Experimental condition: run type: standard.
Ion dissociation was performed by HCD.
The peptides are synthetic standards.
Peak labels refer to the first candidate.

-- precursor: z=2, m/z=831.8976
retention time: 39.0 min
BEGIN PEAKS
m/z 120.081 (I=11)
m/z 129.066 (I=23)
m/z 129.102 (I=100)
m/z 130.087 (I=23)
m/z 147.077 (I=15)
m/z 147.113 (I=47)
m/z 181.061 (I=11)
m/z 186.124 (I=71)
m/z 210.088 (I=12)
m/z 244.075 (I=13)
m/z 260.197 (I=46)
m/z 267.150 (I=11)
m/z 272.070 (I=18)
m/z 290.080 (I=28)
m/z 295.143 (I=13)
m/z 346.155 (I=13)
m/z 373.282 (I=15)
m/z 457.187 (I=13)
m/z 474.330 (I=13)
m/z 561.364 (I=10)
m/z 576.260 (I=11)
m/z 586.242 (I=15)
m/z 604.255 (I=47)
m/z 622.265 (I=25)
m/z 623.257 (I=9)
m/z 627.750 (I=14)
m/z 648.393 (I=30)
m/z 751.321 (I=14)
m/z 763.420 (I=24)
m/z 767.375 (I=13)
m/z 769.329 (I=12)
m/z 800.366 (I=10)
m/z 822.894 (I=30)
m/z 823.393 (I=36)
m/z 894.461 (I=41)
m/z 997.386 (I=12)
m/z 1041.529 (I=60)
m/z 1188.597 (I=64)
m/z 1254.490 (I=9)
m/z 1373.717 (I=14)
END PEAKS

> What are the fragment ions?
mz,ion
120.081,F immonium
129.102,y1-18
130.087,y1-17
147.113,y1
186.124,int(GK)
260.197,y2
267.150,int(FF-28)
272.070,b2-18
290.080,b2
295.143,int(FF)
346.155,int(C[Carbamidomethyl]GK)
373.282,y3
457.187,b4-18
474.330,y4
561.364,y5
604.255,b5-18
622.265,b5
648.393,y6
751.321,b6-18
763.420,y7
767.375,y13^2
769.329,b6
822.894,p-18^2
823.393,p-18^2 13C
894.461,y8
997.386,b8-18
1041.529,y9
1188.597,y10
1373.717,y12

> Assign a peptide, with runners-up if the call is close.
- EC[Carbamidomethyl]GKFFMDSSTLIK (prob. 99%)

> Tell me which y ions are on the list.
y1, y2, y3, y4, y5, y6, y7, y8, y9, y10, y12 and y13.

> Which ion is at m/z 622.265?
m/z: 622.265 | Ion: b5 | Description: the first 5 residues (ECGKF), charge 1+

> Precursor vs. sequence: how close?
The calculated m/z equals 831.8969; accordingly, the error equals +0.8 ppm.